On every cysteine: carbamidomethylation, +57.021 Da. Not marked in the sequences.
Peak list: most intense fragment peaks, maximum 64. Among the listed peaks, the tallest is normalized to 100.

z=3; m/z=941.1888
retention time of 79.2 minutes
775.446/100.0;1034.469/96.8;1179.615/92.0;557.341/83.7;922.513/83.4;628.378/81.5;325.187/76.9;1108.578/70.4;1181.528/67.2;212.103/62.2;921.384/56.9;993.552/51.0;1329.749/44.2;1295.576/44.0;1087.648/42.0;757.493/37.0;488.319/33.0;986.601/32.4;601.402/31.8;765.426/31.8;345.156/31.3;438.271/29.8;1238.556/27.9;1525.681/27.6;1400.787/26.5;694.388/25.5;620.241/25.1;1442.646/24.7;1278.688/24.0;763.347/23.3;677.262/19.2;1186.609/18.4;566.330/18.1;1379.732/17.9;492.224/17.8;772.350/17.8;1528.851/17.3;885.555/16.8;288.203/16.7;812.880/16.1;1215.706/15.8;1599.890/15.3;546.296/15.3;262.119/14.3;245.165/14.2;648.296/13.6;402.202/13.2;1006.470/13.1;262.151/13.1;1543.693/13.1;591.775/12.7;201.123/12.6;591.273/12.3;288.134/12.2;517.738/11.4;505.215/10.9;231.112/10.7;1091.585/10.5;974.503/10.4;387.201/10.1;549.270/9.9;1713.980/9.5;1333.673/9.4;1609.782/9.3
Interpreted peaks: 288.203 is y2 +LR; 488.319 is y4 +SL; 601.402 is y5 +L; 757.493 is y7 +GV; 885.555 is y8 +Q; 986.601 is y9 +T; 1087.648 is y10 +T; 1215.706 is y11 +Q; 1329.749 is y12 +N; 1400.787 is y13 +A; 1528.851 is y14 +Q; 1599.890 is y15 +A; 212.103 is b2 +[Delta:H(2)C(2)]-AN; 325.187 is b3 +I; 438.271 is b4 +L; 566.330 is b5 +Q; 694.388 is b6 +Q; 765.426 is b7 +A; 1091.585 is b11-18
Candidate peptides: {"[Delta:H(2)C(2)]-ANILQQAGTSVLAQANQTTQGVLSLLR": 0.85, "anything else": 0.15}
Theoretical neutral mass: 2820.5458 Da; Backbone bonds with an ion: 18 of 26; Protein match: Flagellin (fliC, Q0JYN2); Location: 409-435; Organism: Cupriavidus necator; Neutral mass: 2820.545 Da; Order taken from the database: A1-N2, G8-L12, G21-V22, S24-L25, L26-R27

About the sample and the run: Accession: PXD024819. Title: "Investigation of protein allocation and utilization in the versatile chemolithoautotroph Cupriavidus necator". The specimen is from Cupriavidus necator H16. Experimental condition: strain: H16 (DSM 428); genome: GCA_000009285.2; material: whole cells; setting: chemostat steady state; medium: minimal medium, ammonium limitation (fructose carbon source); dilution rate: 0.25 per hour. Digestion of the proteins employed trypsin. These are HCD spectra acquired on Q Exactive HF.